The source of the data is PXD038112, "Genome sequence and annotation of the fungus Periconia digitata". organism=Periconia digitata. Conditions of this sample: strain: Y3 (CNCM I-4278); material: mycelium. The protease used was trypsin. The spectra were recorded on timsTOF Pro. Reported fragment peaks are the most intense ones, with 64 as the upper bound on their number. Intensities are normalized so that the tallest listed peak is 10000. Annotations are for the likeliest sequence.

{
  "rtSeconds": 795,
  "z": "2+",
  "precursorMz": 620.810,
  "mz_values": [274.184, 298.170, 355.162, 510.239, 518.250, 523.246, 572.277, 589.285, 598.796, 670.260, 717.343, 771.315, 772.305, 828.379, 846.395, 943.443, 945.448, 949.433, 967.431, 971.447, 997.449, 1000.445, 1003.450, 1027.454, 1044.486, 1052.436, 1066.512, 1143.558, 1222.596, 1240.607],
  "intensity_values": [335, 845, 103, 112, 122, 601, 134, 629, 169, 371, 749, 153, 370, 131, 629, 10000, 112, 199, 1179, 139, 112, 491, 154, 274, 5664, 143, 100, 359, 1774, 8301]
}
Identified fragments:
* 274.184 = y2
* 518.250 = y4
* 589.285 = y5
* 717.343 = y6
* 846.395 = y7
* 943.443 = y8
* 1044.486 = y9
* 1143.558 = y10
* 572.277 = y10++
* 298.170 = b3
* 967.431 = b9
* 1066.512 = b10
* 828.379 = y7-H2O
* 1027.454 = y9-NH3
* 949.433 = b9-H2O
* 1240.607 = parent
* 670.260 = int. PEQAED
Matches: {"PVTPEQAEDVR": 0.99}
Mods: none; Molecular formula: C52H85N15O20; Bond coverage: 9 of 10; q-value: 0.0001; Neutral mass: 1239.605 Da